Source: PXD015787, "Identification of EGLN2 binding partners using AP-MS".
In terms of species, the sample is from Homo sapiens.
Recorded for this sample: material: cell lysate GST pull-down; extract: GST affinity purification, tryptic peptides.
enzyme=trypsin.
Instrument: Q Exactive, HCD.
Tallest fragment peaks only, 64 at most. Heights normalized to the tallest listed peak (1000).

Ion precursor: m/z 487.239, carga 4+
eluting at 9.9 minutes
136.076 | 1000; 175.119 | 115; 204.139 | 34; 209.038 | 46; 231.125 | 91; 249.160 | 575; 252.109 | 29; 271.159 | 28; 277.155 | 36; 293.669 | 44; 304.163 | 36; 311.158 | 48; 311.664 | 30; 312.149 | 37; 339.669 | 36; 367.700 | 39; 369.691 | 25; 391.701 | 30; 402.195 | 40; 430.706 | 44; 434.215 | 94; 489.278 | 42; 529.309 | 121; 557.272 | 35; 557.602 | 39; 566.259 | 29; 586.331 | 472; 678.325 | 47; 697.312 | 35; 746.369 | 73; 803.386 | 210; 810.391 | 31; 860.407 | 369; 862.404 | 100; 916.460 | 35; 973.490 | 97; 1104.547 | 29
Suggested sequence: YIADKHNMLGGC[Carbamidomethyl]PK[Carbamidomethyl]ER
Match confidence: probable
Modifications: carbamidomethylation on C12 and carbamidomethylation on K14 | Chemical formula: C82H132N26O25S2 | Calculated monoisotopic mass: 1944.9298 Da | Cleavages seen: 11 of 15 | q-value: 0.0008 | From protein: Glutathione S-transferase class-mu 26 kDa isozyme (P08515) | Species: Schistosoma japonicum | Neutral mass: 1944.927 Da
Annotated peaks: 136.08 imm Y, 175.12 y1, 249.16 a2, 252.11 int(HN), 277.16 b2, 293.67 y4++, 304.16 y2, 402.20 y6++, 430.71 y7++, 489.28 y3, 557.27 y14+++, 557.60 y14+++ isotope, 586.33 y4, 678.33 y11++, 746.37 y5, 803.39 y6, 860.41 y7, 973.49 y8, 1104.55 y9